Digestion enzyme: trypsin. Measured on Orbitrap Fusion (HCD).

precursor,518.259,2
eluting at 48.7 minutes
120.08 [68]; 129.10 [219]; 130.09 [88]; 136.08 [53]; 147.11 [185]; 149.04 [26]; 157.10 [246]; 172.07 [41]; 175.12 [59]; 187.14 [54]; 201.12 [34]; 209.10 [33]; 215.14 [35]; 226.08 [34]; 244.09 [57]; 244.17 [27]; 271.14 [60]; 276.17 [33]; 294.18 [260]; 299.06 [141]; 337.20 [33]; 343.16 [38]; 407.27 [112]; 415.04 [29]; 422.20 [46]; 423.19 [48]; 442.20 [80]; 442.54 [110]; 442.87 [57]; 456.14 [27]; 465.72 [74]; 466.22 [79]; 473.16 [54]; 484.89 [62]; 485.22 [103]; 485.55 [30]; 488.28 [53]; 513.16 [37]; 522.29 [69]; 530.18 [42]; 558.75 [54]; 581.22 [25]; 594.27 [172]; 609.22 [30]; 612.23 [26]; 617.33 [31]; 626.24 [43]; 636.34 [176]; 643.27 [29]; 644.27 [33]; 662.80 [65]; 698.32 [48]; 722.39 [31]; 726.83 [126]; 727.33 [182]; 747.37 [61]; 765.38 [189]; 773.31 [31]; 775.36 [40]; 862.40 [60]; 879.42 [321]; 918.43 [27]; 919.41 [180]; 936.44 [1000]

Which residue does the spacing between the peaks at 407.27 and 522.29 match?
The step is 115.02; aspartate (D) has residue mass 115.03 and matches it.

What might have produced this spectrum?
1. VGNENDIFK, probability 99%

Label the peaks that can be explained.
imm. F (120.08), a2 (129.10), y1-NH3 (130.09), y1 (147.11), b2 (157.10), int GN (172.07), int NE-H2O (226.08), int NE (244.09), b3 (271.14), y2-H2O (276.17), y2 (294.18), int NDI (343.16), y3 (407.27), int NEND (473.16), y4 (522.29), b6-NH3 (612.23), y5 (636.34), y6-H2O (747.37), y6 (765.38), y7-NH3 (862.40), y7 (879.42), y8-H2O (918.43), y8-NH3 (919.41), y8 (936.44)

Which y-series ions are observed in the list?
y1, y2, y3, y4, y5, y6, y7 and y8.